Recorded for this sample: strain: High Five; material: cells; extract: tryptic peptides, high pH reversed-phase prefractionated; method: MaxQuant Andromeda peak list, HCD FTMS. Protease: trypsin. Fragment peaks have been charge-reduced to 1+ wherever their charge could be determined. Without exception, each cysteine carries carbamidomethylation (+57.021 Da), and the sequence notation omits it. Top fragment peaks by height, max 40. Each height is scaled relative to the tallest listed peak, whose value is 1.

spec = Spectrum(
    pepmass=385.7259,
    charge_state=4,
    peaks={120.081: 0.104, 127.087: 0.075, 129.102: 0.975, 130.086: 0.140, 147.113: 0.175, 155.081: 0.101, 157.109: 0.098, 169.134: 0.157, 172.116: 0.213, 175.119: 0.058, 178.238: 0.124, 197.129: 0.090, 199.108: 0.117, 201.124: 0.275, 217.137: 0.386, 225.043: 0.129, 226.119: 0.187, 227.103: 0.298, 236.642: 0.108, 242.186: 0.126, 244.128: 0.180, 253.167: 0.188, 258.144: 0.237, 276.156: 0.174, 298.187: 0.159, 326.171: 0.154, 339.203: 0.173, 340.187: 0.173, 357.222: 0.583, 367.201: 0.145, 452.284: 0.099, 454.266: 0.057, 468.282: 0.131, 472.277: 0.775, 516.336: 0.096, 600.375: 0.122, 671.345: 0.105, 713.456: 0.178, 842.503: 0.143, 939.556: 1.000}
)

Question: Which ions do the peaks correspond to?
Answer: 129.102 (y1-H2O), 130.086 (y1-NH3), 147.113 (y1), 217.137 (a2), 236.642 (y4++), 258.144 (y2-H2O), 276.156 (y2), 326.171 (PVE internal), 340.187 (LPE internal), 454.266 (y4-H2O), 468.282 (KLPE internal), 472.277 (y4), 600.375 (y5), 713.456 (y6), 842.503 (y7), 939.556 (y8)

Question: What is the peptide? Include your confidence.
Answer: MLDKLPELKPVEK
How sure: 99%
Could also be: nothing close